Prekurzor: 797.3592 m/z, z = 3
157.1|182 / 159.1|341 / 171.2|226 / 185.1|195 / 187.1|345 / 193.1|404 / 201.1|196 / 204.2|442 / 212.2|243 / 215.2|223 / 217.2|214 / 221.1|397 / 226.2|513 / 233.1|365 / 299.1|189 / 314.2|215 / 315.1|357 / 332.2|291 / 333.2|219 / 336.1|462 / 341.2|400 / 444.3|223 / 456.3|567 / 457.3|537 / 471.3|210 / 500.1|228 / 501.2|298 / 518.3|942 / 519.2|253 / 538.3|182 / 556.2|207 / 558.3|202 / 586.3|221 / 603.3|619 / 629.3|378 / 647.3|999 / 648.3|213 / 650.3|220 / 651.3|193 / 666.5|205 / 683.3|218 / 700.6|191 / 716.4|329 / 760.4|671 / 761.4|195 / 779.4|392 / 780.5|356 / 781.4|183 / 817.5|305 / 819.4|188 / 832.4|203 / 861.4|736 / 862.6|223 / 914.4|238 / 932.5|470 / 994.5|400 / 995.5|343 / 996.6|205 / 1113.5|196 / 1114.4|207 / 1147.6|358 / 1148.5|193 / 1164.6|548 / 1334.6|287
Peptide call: GYDYGPQFQGICEATLEGEQGK - 99%
Modified residues: none; Formula: C104H152N26O37S; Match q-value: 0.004; Protein match: Fatty acid synthase (Fasn, P19096); Taxon: Mus musculus
Assigned peaks: y2-NH3 187.1; a2 193.1; y2 204.2; b2 221.1; y3-H2O 314.2; y3 332.2; b3 336.1; y5-NH3 501.2; y5 518.3; y5 iso1 519.2; b5 556.2; y6 647.3; y6 iso1 648.3; y7 760.4; y7 iso1 761.4; y8 861.4; y8 iso1 862.6; y9-H2O 914.4; y9 932.5; b10 1113.5; y11 1164.6; y13 1334.6

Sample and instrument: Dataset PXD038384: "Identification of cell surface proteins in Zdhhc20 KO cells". The sample was prepared from Mus musculus. Sample conditions: material: pancreatic cancer cells; genotype: wild type (parental); extract: cell surface biotinylation enrichment. enzyme=trypsin. The mass spectrometer used was Orbitrap Fusion Lumos, with HCD as the fragmentation method. Expect fragment mass errors of up to 0.5 m/z.